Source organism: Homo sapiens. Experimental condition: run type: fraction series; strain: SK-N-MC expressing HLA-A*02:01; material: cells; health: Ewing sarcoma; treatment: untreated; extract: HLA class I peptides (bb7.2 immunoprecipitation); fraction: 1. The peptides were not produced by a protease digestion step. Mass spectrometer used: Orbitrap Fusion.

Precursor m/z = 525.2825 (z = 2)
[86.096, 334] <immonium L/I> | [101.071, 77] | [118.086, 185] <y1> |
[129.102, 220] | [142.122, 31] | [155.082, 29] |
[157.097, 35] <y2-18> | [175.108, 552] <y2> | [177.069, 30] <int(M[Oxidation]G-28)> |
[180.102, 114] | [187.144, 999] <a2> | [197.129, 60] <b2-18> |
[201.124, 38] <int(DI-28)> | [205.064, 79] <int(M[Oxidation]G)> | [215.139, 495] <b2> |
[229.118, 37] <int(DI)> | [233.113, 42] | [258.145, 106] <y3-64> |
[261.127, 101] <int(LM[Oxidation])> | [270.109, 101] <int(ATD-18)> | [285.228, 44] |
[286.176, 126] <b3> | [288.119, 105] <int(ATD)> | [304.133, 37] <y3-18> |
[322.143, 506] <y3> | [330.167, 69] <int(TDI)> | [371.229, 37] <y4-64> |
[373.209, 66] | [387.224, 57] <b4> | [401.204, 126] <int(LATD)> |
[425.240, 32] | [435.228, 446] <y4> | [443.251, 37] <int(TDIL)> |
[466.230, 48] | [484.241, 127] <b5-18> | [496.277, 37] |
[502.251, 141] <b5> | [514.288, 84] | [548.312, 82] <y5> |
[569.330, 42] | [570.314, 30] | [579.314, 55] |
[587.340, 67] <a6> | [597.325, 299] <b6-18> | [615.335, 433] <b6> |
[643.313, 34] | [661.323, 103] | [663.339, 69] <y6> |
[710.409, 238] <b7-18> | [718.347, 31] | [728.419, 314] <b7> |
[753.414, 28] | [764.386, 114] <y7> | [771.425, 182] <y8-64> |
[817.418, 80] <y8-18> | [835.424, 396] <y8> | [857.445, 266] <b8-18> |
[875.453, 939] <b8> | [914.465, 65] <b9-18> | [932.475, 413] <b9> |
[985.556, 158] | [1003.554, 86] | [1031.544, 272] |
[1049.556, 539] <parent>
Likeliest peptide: TLATDILM[Oxidation]GV (confidence 99%)
Mods: oxidation on M8
Error: +2.9 ppm
Intensity explained: 85%
Cleavages seen: 8 of 9
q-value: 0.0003
From protein: ATP-dependent RNA helicase DHX15 (DHX15, O43143)
Precursor neutral mass: 1048.550 Da